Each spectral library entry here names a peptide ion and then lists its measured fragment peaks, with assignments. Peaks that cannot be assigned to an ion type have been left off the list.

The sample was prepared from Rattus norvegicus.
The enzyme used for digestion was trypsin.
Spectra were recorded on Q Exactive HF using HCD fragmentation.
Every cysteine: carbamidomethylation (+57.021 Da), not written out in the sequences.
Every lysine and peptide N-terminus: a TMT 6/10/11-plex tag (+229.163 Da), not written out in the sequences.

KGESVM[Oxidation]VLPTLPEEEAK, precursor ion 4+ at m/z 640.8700
102.056 6 imm. E
171.113 7 PT-28 internal
181.097 15 PT-18 internal
199.108 24 PT internal
227.103 28 PE internal
230.171 32 whole tag
356.144 18 PEE internal
376.276 52 y1
447.314 45 y2
466.249 49 y6(2+)
480.304 7 b5(2+)
553.819 35 b6(2+)
576.357 30 y3
603.352 70 b7(2+)
659.896 100 b8(2+)
705.402 40 y4
749.943 26 b10-18(2+)
758.948 18 b10(2+)
806.474 6 b11-18(2+)
834.443 14 y5
931.493 48 y6
1318.791 8 b8
P(correct): 99%

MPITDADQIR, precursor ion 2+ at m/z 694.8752
101.072 6 imm. Q
112.087 4 imm. R-17
158.093 5 y1-17
175.119 33 y1
230.171 100 whole tag
271.178 4 y2-17
288.202 4 y2
333.216 29 a1
361.211 60 b1
416.264 31 y3
571.351 8 b3
602.327 32 y5
672.388 7 b4
685.870 15 p-18(2+)
787.423 20 b5
818.404 7 y7
973.491 17 b7
1028.538 58 y9
1101.552 7 b8
1214.612 7 b9
P(correct): 99%

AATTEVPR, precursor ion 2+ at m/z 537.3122
102.055 7 imm. E
112.088 17 imm. R-17
158.093 16 y1-17
175.119 62 y1
230.171 79 whole tag
255.145 68 y2-17
272.172 25 y2
273.212 20 a1
301.208 31 b1
371.240 51 y3
473.294 9 b3
528.301 13 p-18(2+)
574.340 12 b4
675.390 15 a5
685.375 8 b5-18
702.375 14 y6
703.384 100 b5
773.415 22 y7
802.454 47 b6
P(correct): 99%

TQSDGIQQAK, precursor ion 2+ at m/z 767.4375
230.171 83 whole tag
303.222 8 a1
331.219 29 b1
376.277 62 y1
447.317 20 y2
459.279 18 b2
546.307 8 b3
575.379 29 y3
661.339 100 b4
703.424 27 y4
718.368 26 b5
758.441 32 p-18(2+)
758.930 68 p-17(2+)
803.451 10 a6
831.442 21 b6
873.538 95 y6
959.499 14 b7
988.567 12 y7
1075.591 15 y8
1087.568 14 b8
1158.604 15 b9
1203.648 21 y9
P(correct): 99%

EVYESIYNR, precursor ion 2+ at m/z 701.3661
112.087 12 imm. R-17
136.076 37 imm. Y
158.093 10 y1-17
175.119 69 y1
230.171 100 whole tag
272.135 14 y2-17
331.218 15 a1
359.212 24 b1
435.200 11 y3-17
458.282 18 b2
652.343 22 y5
692.857 24 p-17(2+)
750.386 19 b4
819.415 10 b5-18
837.421 27 b5
932.494 9 b6-18
944.457 15 y7
950.501 17 b6
1043.518 17 y8
1227.609 10 b8
P(correct): 99%